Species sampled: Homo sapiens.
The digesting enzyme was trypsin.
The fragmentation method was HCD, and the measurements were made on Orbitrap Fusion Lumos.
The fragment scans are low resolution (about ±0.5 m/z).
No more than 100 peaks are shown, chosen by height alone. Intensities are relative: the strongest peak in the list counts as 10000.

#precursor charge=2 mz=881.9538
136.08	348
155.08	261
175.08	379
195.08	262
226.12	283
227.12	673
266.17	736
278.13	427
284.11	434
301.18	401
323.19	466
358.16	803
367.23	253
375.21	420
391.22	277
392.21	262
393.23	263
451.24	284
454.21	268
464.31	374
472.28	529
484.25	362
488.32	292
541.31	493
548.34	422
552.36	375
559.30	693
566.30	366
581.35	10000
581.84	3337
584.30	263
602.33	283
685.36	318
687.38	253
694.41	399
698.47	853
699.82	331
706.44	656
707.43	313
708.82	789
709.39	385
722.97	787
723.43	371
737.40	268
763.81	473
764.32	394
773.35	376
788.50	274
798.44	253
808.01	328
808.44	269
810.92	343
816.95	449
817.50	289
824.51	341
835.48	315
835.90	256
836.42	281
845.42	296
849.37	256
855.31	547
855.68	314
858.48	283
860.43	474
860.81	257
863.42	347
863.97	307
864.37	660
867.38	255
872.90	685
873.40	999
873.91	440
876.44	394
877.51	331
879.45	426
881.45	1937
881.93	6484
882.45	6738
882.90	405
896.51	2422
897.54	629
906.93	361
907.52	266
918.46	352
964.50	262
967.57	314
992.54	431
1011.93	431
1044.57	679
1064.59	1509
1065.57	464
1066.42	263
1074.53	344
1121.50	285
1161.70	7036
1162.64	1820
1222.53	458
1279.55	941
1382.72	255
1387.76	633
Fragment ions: 175.08 [y1], 375.21 [y3], 488.32 [y4], 698.47 [y6], 896.51 [y8], 967.57 [y9], 1064.59 [y10], 1161.70 [y11], 581.35 [y11(2+)], 1387.76 [y13], 602.33 [b6], 867.38 [b9], 964.50 [b10], 301.18 [b3-H2O], 849.37 [b9-H2O], 358.16 [b4-H2O or y3-NH3], 897.54 [y8 M+1]
Likeliest peptide: [Carbamyl]-SSTGPEPPAPTPLLAER (80%); alternatively none of these (20%)
Observed mass: 1761.893 Da